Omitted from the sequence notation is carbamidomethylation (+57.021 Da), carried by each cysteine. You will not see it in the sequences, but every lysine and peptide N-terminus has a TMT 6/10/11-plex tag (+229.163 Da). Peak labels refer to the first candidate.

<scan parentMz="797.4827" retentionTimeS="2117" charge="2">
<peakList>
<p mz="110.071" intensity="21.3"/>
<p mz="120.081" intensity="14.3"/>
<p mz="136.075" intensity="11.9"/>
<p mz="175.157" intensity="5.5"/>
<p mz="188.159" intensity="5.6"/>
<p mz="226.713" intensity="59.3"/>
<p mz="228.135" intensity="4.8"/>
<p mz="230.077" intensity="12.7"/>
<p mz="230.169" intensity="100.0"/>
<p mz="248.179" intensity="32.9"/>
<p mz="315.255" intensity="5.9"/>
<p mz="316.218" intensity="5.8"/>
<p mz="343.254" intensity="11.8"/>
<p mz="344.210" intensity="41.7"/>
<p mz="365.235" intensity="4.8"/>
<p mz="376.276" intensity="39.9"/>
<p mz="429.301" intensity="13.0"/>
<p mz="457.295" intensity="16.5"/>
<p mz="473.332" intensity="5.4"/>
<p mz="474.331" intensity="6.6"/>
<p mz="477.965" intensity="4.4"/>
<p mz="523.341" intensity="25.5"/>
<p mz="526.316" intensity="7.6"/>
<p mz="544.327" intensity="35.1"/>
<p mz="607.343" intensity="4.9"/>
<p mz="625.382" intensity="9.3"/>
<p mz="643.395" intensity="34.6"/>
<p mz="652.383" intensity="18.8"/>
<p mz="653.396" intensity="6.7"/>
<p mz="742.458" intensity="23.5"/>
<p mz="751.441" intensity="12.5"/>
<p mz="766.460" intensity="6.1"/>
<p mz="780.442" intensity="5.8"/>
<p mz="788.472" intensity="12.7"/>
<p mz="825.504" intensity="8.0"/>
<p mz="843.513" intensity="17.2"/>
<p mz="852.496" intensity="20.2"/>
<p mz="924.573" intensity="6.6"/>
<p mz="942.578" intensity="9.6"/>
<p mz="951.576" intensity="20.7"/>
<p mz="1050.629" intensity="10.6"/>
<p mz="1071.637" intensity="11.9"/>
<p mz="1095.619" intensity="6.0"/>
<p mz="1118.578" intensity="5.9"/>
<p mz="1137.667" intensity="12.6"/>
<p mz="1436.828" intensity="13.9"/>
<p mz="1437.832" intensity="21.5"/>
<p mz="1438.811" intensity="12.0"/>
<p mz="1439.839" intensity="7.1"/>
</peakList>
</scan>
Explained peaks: 376.276 is y1, 523.341 is y2, 652.383 is y3, 751.441 is y4, 852.496 is y5, 951.576 is y6, 1050.629 is y7, 1137.667 is y8, 344.210 is b1, 457.295 is b2, 544.327 is b3, 643.395 is b4, 742.458 is b5, 843.513 is b6, 942.578 is b7, 1071.637 is b8, 526.316 is b3-H2O, 625.382 is b4-H2O, 825.504 is b6-H2O, 924.573 is b7-H2O, 316.218 is a1, 429.301 is a2, 788.472 is precursor-H2O++, 120.081 is imm(F), 230.169 is intact tag, 653.396 is y3 iso1
Leading candidate: NLSVVTVEFK - very high
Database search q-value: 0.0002
Precursor neutral mass: 1592.951 Da
Residues the ladder does not order: none

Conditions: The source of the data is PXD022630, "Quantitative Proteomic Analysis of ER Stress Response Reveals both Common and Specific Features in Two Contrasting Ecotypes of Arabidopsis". Sample origin: Arabidopsis thaliana. Sample conditions: material: whole seedlings. Protein digestion was performed with trypsin. The measurements used Q Exactive as the mass spectrometer and HCD for fragmentation.